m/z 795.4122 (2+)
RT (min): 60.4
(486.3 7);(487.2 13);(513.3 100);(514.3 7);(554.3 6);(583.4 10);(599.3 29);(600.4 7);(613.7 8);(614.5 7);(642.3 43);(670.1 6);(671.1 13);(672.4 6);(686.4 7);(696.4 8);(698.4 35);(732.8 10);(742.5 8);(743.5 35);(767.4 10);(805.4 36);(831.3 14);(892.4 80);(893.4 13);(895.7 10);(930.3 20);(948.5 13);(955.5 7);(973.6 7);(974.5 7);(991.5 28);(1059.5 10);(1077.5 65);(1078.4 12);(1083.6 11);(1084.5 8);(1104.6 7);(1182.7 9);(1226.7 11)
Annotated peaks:
* 513.3 = y4
* 642.3 = y5 +E
* 805.4 = y6 +Y
* 892.4 = y7 +S
* 991.5 = y8 +V
* 1104.6 = y9 +L
* 486.3 = b5
* 599.3 = b6 +L
* 698.4 = b7 +V
* 948.5 = b9 +SY
* 1077.5 = b10 +E
* 973.6 = y8-H2O
* 974.5 = y8-NH3
* 487.2 = y8-H2O^2
* 767.4 = b8-H2O
* 930.3 = b9-H2O
* 1059.5 = b10-H2O
* 514.3 = y4 13C
* 600.4 = b6 13C
* 893.4 = y7 13C
* 1078.4 = b10 13C
Putative IDs:
* DVAEALVSYEPLQR (0.90)
PTMs: none; Theoretical neutral mass: 1588.8097 Da; Precursor mass error: +0.1 ppm; Intensity explained: 74%; Precursor neutral mass: 1588.810 Da; Residues the ladder does not order: D1-A5, P11-R14

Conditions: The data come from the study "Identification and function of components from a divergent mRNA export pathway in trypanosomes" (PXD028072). Organism: Trypanosoma cruzi Dm28c. Affinity-purified proteins were run into 4–12% NuPAGE gel, silver-stained, excised and digested in-gel with trypsin; peptides were analysed by nano LC-MS/MS on C18 with an Orbitrap (data-dependent CID). Experimental condition: strain: Dm28c; genotype: wild type. Cleaved with trypsin. The instrument was LTQ Orbitrap XL ETD. Fragment m/z values are accurate only to about 0.5.